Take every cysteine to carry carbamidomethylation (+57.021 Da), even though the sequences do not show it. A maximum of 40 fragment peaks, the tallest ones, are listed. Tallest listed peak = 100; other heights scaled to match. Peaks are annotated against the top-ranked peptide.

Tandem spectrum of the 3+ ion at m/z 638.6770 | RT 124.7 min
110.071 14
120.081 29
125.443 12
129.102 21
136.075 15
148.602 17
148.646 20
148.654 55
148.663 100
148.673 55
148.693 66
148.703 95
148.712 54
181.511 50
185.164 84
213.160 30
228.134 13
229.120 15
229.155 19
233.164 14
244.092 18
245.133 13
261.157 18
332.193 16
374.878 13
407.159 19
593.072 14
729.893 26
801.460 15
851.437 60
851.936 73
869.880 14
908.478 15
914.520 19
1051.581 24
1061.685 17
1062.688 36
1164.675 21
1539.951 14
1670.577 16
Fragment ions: 110.071 immonium H, 129.102 y1-H2O, 136.075 immonium Y, 185.164 a2, 213.160 b2, 261.157 y2, 332.193 y3, 407.159 DQY internal, 729.893 y12++, 851.437 y14++, 851.936 y14++ M+1, 1051.581 y9, 1164.675 y10
Hits:
1) VIDQYMLHLLQDLANK (confidence 99%)
Mods: none
Theoretical neutral mass: 1913.0081 Da
Mass error: +0.6 ppm
Share of listed intensity explained: 34%
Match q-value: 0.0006
Source protein: Isoleucine--tRNA ligase, mitochondrial (IARS2, Q9NSE4)
Location: 754-769
Neutral mass: 1913.009 Da
Specificity: one end was not made by the enzyme
Order not fixed by the main ion series: V1-I2, D3-Q4, Y5-M6, H8-L13, N15-K16

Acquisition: Organism(s): Homo sapiens. Experimental condition: strain: HEK293T; material: cells; genotype: overexpression of FLAG-tagged LARS; extract: anti-FLAG affinity purification, in-gel digest of LARS band. Proteolysis: trypsin. Data were collected on Orbitrap Eclipse.